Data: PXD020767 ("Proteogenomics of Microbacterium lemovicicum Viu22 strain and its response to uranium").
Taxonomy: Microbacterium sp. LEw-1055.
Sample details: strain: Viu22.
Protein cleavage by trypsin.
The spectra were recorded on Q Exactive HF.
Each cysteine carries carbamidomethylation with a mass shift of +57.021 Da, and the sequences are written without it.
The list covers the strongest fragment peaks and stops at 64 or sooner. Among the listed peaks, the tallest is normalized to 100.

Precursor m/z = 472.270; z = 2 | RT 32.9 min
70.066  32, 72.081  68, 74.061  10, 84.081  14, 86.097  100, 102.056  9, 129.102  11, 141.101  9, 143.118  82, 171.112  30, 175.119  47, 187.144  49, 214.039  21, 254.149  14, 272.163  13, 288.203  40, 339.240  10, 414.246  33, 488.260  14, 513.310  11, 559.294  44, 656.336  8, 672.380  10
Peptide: GLTIAQQGR
Chance of being right: 99%
Alternatives: -
Modified residues: none
Explained intensity: 53%
Cleavages seen: 5 of 8
Order not shown by the fragments: G1-L2, Q6-G8
What each peak is:
mz,ion
175.119,y1
488.260,y4
559.294,y5
672.380,y6
171.112,b2
272.163,b3
254.149,b3-H2O
143.118,a2
74.061,imm(T)
86.097,imm(L/I)